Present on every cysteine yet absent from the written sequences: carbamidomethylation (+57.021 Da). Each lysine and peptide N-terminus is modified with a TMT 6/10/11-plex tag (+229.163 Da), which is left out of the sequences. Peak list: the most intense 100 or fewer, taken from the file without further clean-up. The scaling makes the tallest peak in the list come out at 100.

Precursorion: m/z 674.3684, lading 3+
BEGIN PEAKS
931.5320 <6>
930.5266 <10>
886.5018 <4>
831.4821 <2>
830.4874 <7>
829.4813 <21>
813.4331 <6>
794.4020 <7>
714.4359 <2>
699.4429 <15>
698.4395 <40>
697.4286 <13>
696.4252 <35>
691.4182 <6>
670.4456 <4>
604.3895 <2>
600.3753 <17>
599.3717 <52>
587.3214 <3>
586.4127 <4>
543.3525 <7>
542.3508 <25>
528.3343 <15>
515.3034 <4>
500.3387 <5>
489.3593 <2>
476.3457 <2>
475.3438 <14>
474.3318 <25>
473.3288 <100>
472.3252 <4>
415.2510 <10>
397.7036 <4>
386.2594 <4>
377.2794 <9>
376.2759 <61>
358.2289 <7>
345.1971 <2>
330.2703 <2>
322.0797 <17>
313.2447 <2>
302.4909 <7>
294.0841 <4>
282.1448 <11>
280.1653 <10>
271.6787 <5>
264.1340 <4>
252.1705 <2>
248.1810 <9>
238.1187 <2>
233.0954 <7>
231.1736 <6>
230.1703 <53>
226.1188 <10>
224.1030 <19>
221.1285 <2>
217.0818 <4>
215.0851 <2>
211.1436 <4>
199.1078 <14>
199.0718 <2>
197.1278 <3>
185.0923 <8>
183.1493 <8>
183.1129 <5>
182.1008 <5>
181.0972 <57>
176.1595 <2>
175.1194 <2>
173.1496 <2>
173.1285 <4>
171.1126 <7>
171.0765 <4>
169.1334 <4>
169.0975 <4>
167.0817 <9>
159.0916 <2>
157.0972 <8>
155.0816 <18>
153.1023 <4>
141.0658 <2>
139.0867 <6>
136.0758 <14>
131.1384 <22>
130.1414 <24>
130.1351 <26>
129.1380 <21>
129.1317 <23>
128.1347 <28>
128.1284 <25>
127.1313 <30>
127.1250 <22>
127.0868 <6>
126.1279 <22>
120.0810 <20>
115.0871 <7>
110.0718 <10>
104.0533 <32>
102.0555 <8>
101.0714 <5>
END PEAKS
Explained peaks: {"101.07": "immonium Q", "104.05": "immonium M", "126.13": "reporter ion", "127.09": "int(PG-CO)", "127.13": "reporter ion", "127.13": "reporter ion", "128.13": "reporter ion", "128.13": "reporter ion", "129.13": "reporter ion", "129.14": "reporter ion", "130.14": "reporter ion", "130.14": "reporter ion", "131.14": "reporter ion", "155.08": "int(PG)", "169.13": "int(VP-CO)", "171.11": "int(GI)", "181.10": "int(TP-H2O)", "182.10": "int(TP-H2O) 13C", "197.13": "int(VP)", "199.11": "int(TP)", "215.09": "int(MT-H2O)", "230.17": "intact tag", "231.17": "intact tag 13C", "233.10": "int(MT)", "271.68": "y3-H3PO4^2", "322.08": "int(PGS(ph))", "358.23": "b1", "376.28": "y1", "377.28": "y1 13C", "397.70": "y5^2", "415.25": "b2", "473.33": "y2", "474.33": "y2 13C", "500.34": "a3", "528.33": "b3", "542.35": "y3-H3PO4", "543.35": "y3-H3PO4 13C", "599.37": "b4", "600.38": "b4 13C", "670.45": "a5", "696.43": "y5-H3PO4", "697.43": "y5-H3PO4 13C", "698.44": "b5", "699.44": "b5 13C", "794.40": "y5", "829.48": "b6", "830.49": "b6 13C", "831.48": "b6 13C2", "930.53": "b7", "931.53": "b7 13C"}
First choice: QGIAVMTPTVPGS(ph)PK
Match probability: 99%
Mods: phosphorylation on S13 | Chemical formula: C81[13C]8H152N19[15N]2O27PS | Calculated mass: 2020.0834 Da | Share of listed intensity explained: 78% | Bonds covered: 10 of 14 | Protein match: SH3 and multiple ankyrin repeat domains protein 2 (SHANK2, Q9UPX8) | Protein's organism: Homo sapiens | Measured neutral mass: 2020.083 Da | Order taken from the database: P8-V10, P11-S13

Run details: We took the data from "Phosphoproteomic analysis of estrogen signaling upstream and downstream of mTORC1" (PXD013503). Derived from Homo sapiens. Sample conditions: strain: MCF-7; material: cells; mixed conditions: estrogen; estrogen plus rapamycin. What were the spectra measured on? Q Exactive.